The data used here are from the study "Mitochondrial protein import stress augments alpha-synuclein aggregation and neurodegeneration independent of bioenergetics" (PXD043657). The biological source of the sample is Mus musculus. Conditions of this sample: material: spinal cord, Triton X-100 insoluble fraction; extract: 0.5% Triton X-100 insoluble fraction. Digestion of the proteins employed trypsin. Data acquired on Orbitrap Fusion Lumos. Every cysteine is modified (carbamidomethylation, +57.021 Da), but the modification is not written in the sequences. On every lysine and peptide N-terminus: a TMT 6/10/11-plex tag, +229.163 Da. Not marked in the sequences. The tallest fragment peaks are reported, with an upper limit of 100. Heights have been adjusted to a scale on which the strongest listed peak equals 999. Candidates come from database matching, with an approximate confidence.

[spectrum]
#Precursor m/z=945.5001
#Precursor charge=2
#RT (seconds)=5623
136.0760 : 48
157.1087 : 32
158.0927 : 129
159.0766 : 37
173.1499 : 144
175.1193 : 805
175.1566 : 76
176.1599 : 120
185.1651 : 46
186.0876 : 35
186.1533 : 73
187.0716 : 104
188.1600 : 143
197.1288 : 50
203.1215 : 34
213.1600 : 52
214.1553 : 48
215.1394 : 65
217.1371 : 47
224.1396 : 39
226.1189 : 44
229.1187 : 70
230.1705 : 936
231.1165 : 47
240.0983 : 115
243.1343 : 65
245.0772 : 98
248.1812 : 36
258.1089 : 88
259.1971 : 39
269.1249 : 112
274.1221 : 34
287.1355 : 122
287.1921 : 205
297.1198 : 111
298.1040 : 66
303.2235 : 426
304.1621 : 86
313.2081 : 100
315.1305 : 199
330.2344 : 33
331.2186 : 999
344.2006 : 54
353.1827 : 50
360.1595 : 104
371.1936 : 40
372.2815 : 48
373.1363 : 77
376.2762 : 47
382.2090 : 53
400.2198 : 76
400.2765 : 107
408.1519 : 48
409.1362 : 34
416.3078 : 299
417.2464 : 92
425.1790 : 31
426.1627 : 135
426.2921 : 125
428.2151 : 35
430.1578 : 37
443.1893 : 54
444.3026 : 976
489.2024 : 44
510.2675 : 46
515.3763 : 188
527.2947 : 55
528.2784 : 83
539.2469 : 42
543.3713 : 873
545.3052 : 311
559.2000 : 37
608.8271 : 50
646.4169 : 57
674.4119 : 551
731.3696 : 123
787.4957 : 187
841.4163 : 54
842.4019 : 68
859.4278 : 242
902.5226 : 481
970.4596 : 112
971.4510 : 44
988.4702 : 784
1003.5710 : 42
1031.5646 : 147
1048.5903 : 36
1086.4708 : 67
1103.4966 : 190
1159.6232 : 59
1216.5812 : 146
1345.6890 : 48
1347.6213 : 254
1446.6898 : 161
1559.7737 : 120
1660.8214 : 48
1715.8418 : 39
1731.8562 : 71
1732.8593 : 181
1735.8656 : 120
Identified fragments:
| m/z | ion |
|---|---|
| 175.12 | y1 |
| 304.16 | y2 |
| 417.25 | y3 |
| 545.31 | y4 |
| 731.37 | y6 |
| 859.43 | y7 |
| 988.47 | y8 |
| 1103.50 | y9 |
| 1216.58 | y10 |
| 1347.62 | y11 |
| 1446.69 | y12 |
| 1559.77 | y13 |
| 331.22 | b1 |
| 444.30 | b2 |
| 543.37 | b3 |
| 674.41 | b4 |
| 787.50 | b5 |
| 902.52 | b6 |
| 1031.56 | b7 |
| 1159.62 | b8 |
| 1345.69 | b10 |
| 157.11 | y1-18 |
| 158.09 | y1-17 |
| 287.14 | y2-17 |
| 400.22 | y3-17 |
| 527.29 | y4-18 |
| 528.28 | y4-17 |
| 841.42 | y7-18 |
| 842.40 | y7-17 |
| 970.46 | y8-18 |
| 971.45 | y8-17 |
| 1086.47 | y9-17 |
| 426.29 | b2-18 |
| 303.22 | a1 |
| 416.31 | a2 |
| 515.38 | a3 |
| 646.42 | a4 |
| 1003.57 | a7 |
| 159.08 | internal-GE-28 |
| 185.17 | internal-LV-28 |
| 186.09 | internal-QG |
| 187.07 | internal-GE |
| 203.12 | internal-VM-28 |
| 213.16 | internal-LV |
| 215.14 | internal-LE-28 |
| 229.12 | internal-LD |
| 231.12 | internal-VM |
| 240.10 | internal-EQ-18 |
| 243.13 | internal-LE |
| 245.08 | internal-DE |
| 258.11 | internal-EQ |
| 297.12 | internal-EQG-18 |
| 315.13 | internal-EQG |
| 344.20 | internal-LVM |
| 353.18 | internal-EQL-18 |
| 360.16 | internal-MLD |
| 371.19 | internal-EQL |
| 373.14 | internal-DEQ |
| 428.22 | internal-GEQL |
| 430.16 | internal-DEQG |
| 443.19 | internal-QGEQ |
| 489.20 | internal-MLDE |
| 230.17 | cleaved tag |
Best candidate: TLVMLDEQGEQLER, probability 0.99
Modifications: only the fixed ones | Formula: C77[13C]4H137N20[15N]O28S | Calculated mass: 1888.9767 Da | Matched intensity: 82% | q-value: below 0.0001 | Precursor neutral mass: 1888.986 Da | Order not shown by the fragments: G9-E10